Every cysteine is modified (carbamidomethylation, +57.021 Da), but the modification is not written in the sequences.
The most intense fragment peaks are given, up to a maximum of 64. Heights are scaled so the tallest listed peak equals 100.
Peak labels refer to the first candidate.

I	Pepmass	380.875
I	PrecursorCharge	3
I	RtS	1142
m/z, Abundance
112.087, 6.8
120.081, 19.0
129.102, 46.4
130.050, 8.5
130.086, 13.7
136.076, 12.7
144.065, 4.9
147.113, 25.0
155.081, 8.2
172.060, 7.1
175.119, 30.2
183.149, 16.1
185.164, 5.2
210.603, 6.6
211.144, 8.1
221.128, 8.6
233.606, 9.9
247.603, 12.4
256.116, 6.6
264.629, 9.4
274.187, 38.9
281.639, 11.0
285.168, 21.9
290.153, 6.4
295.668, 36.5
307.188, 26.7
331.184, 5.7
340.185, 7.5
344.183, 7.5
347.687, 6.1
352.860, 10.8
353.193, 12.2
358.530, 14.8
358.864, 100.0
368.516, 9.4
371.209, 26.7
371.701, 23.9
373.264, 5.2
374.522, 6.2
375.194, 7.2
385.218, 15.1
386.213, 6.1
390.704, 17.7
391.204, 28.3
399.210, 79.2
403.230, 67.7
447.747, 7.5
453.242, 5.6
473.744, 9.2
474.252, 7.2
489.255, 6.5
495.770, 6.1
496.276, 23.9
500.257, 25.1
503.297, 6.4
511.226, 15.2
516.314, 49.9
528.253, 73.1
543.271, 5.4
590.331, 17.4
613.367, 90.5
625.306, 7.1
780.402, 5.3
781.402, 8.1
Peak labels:
613.367	y_5
399.210	b_3
528.253	b_4
403.230	y_3
516.314	y_4
274.187	y_2
175.119	y_1
307.188	y_5++
500.257	a_4
285.168	b_2
183.149	int PL-CO
511.226	b_4-NH3
385.218	y_3-H2O
264.629	b_4++
211.144	int PL
340.185	int EPL
625.306	b_5
112.087	immonium R-NH3
256.116	b_4-NH3++
Assignment: RQNEPLEVR
Confidence: 99%
Monoisotopic mass: 1139.6047 Da
Intensity explained: 48%

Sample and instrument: Sample conditions: run type: standard. Spectra were acquired by HCD fragmentation. The peptides are synthetic standards.